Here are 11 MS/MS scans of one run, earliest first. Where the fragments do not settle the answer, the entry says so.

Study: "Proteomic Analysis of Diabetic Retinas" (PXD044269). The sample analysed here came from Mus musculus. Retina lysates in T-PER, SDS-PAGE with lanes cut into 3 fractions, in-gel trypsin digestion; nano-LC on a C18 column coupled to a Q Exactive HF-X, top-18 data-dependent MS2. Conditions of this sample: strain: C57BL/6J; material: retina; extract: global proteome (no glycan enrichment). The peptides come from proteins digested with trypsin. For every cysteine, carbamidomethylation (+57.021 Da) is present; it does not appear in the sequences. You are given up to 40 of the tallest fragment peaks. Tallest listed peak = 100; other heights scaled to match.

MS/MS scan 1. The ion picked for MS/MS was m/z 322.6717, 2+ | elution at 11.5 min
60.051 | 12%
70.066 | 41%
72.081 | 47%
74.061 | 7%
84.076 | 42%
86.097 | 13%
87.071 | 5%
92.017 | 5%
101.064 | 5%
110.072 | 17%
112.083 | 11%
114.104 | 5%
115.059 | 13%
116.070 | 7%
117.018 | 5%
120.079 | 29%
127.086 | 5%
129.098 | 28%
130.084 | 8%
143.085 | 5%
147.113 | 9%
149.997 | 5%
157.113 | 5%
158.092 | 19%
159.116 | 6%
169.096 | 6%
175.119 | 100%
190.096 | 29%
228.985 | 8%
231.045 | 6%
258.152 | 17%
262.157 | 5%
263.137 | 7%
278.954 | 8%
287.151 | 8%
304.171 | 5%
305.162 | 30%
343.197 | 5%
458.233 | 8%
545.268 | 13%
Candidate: TPNAGGK
Posterior probability: 60%
Precursor neutral mass: 643.329 Da
Peak annotations:
| m/z | ion |
|---|---|
| 70.066 | immonium P |
| 74.061 | a1 |
| 130.084 | y1-NH3 |
| 147.113 | y1 |

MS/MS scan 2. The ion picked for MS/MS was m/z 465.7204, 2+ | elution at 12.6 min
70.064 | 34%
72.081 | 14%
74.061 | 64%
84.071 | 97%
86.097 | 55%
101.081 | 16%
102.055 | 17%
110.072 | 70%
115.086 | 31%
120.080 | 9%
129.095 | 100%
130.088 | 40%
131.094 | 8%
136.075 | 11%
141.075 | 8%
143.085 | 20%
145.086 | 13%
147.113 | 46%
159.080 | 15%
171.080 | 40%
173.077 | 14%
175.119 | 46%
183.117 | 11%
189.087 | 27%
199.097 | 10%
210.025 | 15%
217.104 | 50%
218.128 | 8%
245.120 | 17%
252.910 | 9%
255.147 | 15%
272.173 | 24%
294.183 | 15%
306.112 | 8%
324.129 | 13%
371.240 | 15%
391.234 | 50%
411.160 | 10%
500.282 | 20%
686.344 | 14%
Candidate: TDEGHPFK
Posterior probability: 90%
Intensity explained: 35%; Bond coverage: 3 of 7; Source protein: Reticulon-1 (Rtn1, Q8K0T0); Organism: Mus musculus; Precursor neutral mass: 929.426 Da; Order taken from the database: T1-H5
Peak annotations:
| m/z | ion |
|---|---|
| 70.064 | immonium P |
| 74.061 | a1 |
| 102.055 | immonium E |
| 110.072 | immonium H |
| 120.080 | immonium F |
| 130.088 | y1-NH3 |
| 147.113 | y1 |
| 189.087 | a2 |
| 294.183 | y2 |
| 324.129 | int. EGH |
| 391.234 | y3 |

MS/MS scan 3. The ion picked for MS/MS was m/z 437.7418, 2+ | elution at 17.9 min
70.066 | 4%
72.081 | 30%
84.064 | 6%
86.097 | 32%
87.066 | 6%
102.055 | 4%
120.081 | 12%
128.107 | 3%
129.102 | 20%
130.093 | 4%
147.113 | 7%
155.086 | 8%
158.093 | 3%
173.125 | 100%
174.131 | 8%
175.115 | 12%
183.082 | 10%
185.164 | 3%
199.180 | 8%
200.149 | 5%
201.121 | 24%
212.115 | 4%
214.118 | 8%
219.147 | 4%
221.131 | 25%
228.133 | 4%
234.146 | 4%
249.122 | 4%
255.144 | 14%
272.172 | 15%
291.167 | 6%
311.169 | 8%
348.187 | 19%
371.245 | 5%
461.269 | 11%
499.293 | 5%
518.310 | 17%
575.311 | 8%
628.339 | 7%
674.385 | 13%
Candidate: KQAQAGGSK
Posterior probability: 85%
Not ruled out: EAGVFVPR, probability 5%
The evidence is split between these peptides.
Intensity explained: 16%; Bond coverage: 4 of 8; Source protein: Zinc finger CCCH domain-containing protein 15 (Zc3h15, Q3TIV5); Organism: Mus musculus; Precursor neutral mass: 873.469 Da; Order taken from the database: K1-A5
Peak annotations (first sequence):
| m/z | ion |
|---|---|
| 129.102 | y1-H2O |
| 147.113 | y1 |
| 234.146 | y2 |
| 255.144 | b5-H2O^2 |
| 291.167 | y3 |
| 311.169 | b3-NH3 |
| 348.187 | y4 |

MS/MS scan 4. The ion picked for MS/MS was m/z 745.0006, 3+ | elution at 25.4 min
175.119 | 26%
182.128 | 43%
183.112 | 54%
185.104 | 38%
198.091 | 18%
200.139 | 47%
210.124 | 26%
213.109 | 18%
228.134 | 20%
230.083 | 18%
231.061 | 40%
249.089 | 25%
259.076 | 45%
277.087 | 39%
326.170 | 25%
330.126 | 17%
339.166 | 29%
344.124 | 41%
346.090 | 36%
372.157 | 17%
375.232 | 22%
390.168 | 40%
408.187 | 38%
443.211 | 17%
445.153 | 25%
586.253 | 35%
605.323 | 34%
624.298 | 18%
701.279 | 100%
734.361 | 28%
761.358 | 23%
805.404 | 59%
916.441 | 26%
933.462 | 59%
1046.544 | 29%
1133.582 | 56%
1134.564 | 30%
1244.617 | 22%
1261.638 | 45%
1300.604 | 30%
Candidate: M(+15.99)EIVDDDVPSFHAHGYQEK
Posterior probability: 90%
Intensity explained: 38%; Bond coverage: 5 of 18; Source protein: Beta-crystallin B2 (Crybb2, P62696); Organism: Mus musculus; Precursor neutral mass: 2231.980 Da; Order taken from the database: M1-E2, V4-V8, P9-A13, G15-K19
Peak annotations:
| m/z | ion |
|---|---|
| 249.089 | a2 |
| 259.076 | b2-H2O |
| 277.087 | b2 |
| 326.170 | b3-CH4SO |
| 346.090 | int. DDD |
| 372.157 | b3-H2O |
| 390.168 | b3 |
| 408.187 | y7-NH3^2 |
| 443.211 | int. IVDD |
| 445.153 | int. VDDD |
| 586.253 | b5-H2O |
| 624.298 | y5 |
| 701.279 | b6-H2O |
| 761.358 | y6 |
| 1300.604 | y11 |

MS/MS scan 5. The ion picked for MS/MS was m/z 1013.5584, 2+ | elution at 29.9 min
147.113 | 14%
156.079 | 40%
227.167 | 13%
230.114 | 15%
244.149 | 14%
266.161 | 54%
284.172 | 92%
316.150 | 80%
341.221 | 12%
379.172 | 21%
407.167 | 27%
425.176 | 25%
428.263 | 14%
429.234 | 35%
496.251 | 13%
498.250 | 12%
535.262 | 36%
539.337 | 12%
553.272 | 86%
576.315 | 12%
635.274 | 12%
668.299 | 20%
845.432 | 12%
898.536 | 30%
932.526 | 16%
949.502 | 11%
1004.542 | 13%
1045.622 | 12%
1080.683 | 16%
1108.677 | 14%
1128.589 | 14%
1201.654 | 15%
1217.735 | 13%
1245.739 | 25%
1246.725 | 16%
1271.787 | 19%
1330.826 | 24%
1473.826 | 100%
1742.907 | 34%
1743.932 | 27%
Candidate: SDILLSLRPLHIDGPDHK
Posterior probability: 99%
Intensity explained: 54%; Bond coverage: 10 of 17; Source protein: Beta-crystallin B3 (Crybb3, Q9JJU9); Organism: Mus musculus; Precursor neutral mass: 2025.102 Da; Order taken from the database: S1-I3, L5-R8, P9-L10, P15-D16
Peak annotations:
| m/z | ion |
|---|---|
| 147.113 | y1 |
| 266.161 | y2-H2O |
| 284.172 | y2 |
| 316.150 | b3 |
| 407.167 | int. GPDH |
| 429.234 | b4 |
| 496.251 | y4 |
| 535.262 | y5-H2O |
| 553.272 | y5 |
| 576.315 | int. PLHID |
| 668.299 | y6 |
| 898.536 | b8 |
| 1080.683 | a10 |
| 1108.677 | b10 |
| 1128.589 | y10 |
| 1217.735 | a11 |
| 1245.739 | b11 |

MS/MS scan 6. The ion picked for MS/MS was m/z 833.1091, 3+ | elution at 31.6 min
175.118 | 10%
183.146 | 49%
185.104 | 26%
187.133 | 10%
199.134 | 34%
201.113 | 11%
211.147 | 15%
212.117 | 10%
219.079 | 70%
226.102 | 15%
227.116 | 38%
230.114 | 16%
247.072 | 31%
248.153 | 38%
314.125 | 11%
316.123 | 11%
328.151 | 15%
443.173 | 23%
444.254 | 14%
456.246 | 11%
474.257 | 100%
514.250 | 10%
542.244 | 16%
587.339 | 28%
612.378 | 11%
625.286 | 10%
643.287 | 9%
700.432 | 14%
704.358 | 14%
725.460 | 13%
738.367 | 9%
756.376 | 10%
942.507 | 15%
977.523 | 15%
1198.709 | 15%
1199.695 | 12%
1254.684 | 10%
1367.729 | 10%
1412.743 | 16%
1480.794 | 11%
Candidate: DMSPLPESEVTLGKDVVILPETK
Posterior probability: 90%
Intensity explained: 39%; Bond coverage: 6 of 22; Source protein: Microtubule-associated protein 4 (Map4, P27546); Organism: Mus musculus; Precursor neutral mass: 2496.305 Da; Order taken from the database: D1-M2, S3-L5, P6-L12, G13-V17, P20-K23
Peak annotations:
| m/z | ion |
|---|---|
| 219.079 | a2 |
| 247.072 | b2 |
| 328.151 | int. PET |
| 456.246 | y4-H2O |
| 474.257 | y4 |
| 542.244 | int. PESEV |
| 587.339 | y5 |
| 700.432 | y6 |
| 977.523 | y18^2 |
| 1198.709 | y11 |

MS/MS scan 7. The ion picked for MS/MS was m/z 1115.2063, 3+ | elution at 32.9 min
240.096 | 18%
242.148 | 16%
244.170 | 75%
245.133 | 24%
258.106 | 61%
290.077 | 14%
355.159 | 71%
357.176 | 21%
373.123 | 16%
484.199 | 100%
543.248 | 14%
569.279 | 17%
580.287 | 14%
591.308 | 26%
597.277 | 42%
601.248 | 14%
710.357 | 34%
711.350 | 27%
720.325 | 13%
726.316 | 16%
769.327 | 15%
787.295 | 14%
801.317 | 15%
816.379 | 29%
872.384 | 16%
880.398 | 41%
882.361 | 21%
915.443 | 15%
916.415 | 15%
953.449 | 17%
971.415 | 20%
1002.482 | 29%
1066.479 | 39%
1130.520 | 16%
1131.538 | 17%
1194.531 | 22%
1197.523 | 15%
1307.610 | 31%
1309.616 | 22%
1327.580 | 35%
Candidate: GEAVDEGEIAENLPEQEILIQSVCETM(+15.99)VPK
Posterior probability: 90%
Intensity explained: 70%; Bond coverage: 12 of 29; Source protein: Cytoplasmic dynein 1 heavy chain 1 (Dync1h1, Q9JHU4); Organism: Mus musculus; Precursor neutral mass: 3342.597 Da; Order taken from the database: G1-A3, D5-E6, G7-E8, I9-A10, E11-L13, P14-L19, S22-V23, C24-E25, T26-V28, P29-K30
Peak annotations:
| m/z | ion |
|---|---|
| 240.096 | b3-H2O |
| 242.148 | int. IQ |
| 244.170 | y2 |
| 258.106 | b3 |
| 290.077 | int. CE |
| 355.159 | int. PEQ |
| 357.176 | b4 |
| 484.199 | int. PEQE |
| 591.308 | y5 |
| 597.277 | int. PEQEI |
| 601.248 | b6 |
| 787.295 | b8 |
| 816.379 | y7-CH4SO |
| 880.398 | y7 |
| 882.361 | b9-H2O |
| 915.443 | y8-CH4SO |
| 971.415 | b10 |
| 1002.482 | y9-CH4SO |
| 1066.479 | y9 |
| 1194.531 | y10 |
| 1307.610 | y11 |
| 1327.580 | b13 |

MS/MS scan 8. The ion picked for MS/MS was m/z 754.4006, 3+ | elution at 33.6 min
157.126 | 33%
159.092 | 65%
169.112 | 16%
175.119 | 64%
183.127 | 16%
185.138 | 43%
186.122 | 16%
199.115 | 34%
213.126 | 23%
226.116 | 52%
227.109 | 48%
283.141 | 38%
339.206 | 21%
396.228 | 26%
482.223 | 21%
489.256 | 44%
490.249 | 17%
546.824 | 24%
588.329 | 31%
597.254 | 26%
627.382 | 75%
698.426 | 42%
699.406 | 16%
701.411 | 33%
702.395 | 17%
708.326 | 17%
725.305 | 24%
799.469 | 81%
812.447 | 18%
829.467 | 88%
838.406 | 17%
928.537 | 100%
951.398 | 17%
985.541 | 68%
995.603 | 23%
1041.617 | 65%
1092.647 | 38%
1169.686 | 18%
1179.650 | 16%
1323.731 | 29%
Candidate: VLPEPPSAEDQLWTAPELLR
Posterior probability: 90%
Intensity explained: 30%; Bond coverage: 5 of 19; Source protein: Retinal guanylyl cyclase 1 (Gucy2e, P52785); Organism: Mus musculus; Precursor neutral mass: 2260.180 Da; Order taken from the database: V1-L12, P16-L19
Peak annotations:
| m/z | ion |
|---|---|
| 159.092 | immonium W |
| 175.119 | y1 |
| 482.223 | int. PPSAE |
| 597.254 | int. PPSAED |
| 627.382 | y5 |
| 698.426 | y6 |
| 799.469 | y7 |
| 985.541 | y8 |
Another precursor seems to contribute: AIGPQLVQLVWQR, charge 2, m/z 754.44; its peaks: y3 489.256, y4 588.329, y5 701.411, y6 829.467, y7 928.537, y8 1041.617, y9 1169.686

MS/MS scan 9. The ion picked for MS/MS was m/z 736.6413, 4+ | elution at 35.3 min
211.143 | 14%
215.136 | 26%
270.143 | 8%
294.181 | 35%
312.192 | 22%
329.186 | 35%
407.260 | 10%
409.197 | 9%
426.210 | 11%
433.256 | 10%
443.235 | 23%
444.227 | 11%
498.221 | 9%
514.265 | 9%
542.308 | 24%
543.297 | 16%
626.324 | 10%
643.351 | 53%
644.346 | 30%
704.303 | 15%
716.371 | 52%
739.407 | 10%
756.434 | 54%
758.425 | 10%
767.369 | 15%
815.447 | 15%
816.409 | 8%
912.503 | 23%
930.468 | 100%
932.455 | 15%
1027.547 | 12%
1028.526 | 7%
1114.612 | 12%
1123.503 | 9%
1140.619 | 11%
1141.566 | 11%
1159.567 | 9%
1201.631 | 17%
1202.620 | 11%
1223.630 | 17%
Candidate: YRIPADVDPLTITSSLSSDGVLTVNGPR
Posterior probability: 90%
Intensity explained: 65%; Bond coverage: 12 of 27; Source protein: Alpha-crystallin B chain (Cryab, P23927); Organism: Mus musculus; Precursor neutral mass: 2942.536 Da; Order taken from the database: Y1-I3, P4-D6, T11-L16, D19-V21, N25-R28
Peak annotations:
| m/z | ion |
|---|---|
| 211.143 | int. IP |
| 294.181 | int. PLT-H2O |
| 312.192 | int. PLT |
| 426.210 | y4-NH3 |
| 433.256 | b3 |
| 443.235 | y4 |
| 498.221 | int. PADVD |
| 514.265 | b9^2 |
| 542.308 | y5 |
| 626.324 | y6-NH3 |
| 643.351 | y6 |
| 716.371 | b6 |
| 739.407 | y7-NH3 |
| 756.434 | y7 |
| 815.447 | b7 |
| 930.468 | b8 |
| 1027.547 | y10 |
| 1114.612 | y22^2 |
| 1140.619 | b10 |
| 1201.631 | y12 |
| 1223.630 | b11-H2O |

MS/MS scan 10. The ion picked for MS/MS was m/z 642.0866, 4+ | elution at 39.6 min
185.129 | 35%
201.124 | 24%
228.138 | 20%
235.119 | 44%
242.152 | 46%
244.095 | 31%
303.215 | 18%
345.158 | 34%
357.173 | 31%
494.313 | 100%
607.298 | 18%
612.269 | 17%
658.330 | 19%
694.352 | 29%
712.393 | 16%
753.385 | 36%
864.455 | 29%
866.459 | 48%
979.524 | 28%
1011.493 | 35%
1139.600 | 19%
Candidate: VTSEGALAEMLGADLQILSGDPHLK
Posterior probability: 90%
Intensity explained: 43%; Bond coverage: 6 of 24; Source protein: Retinol-binding protein 3 (Rbp3, P49194); Organism: Mus musculus; Precursor neutral mass: 2564.317 Da; Order taken from the database: V1-T2, E4-L7, A8-I17, S19-D21, P22-K25
Peak annotations:
| m/z | ion |
|---|---|
| 201.124 | b2 |
| 242.152 | int. GAL |
| 494.313 | y4 |
| 658.330 | b7 |
| 753.385 | y7 |
| 866.459 | y8 |
| 1139.600 | y22^2 |

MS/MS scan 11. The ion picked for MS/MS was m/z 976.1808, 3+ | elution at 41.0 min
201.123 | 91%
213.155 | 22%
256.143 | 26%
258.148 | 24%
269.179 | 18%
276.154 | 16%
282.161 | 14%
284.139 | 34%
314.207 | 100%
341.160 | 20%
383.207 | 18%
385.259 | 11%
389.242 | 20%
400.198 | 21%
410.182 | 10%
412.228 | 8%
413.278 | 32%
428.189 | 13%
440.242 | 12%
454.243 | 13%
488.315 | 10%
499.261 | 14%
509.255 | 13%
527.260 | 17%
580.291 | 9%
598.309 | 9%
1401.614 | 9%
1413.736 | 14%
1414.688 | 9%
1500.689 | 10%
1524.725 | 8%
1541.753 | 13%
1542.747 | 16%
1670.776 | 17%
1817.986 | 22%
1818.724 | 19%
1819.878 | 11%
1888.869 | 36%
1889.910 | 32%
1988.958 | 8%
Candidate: SLIVVSGPWVAFEQSAFRGEMFVLEK
Posterior probability: 90%
Intensity explained: 55%; Bond coverage: 8 of 25; Source protein: Beta-crystallin B1 (Crybb1, Q9WVJ5); Organism: Mus musculus; Precursor neutral mass: 2925.521 Da; Order taken from the database: S1-L2, V5-E13, S15-F22, E25-K26
Peak annotations:
| m/z | ion |
|---|---|
| 201.123 | b2 |
| 256.143 | int. PW-CO |
| 258.148 | y2-H2O |
| 276.154 | y2 |
| 284.139 | int. PW |
| 314.207 | b3 |
| 341.160 | int. GPW |
| 383.207 | int. PWV |
| 389.242 | y3 |
| 413.278 | b4 |
| 454.243 | int. PWVA |
| 488.315 | y4 |
| 1413.736 | y12 |
| 1524.725 | y13-NH3 |
| 1541.753 | y13 |
| 1542.747 | y13 M+1 |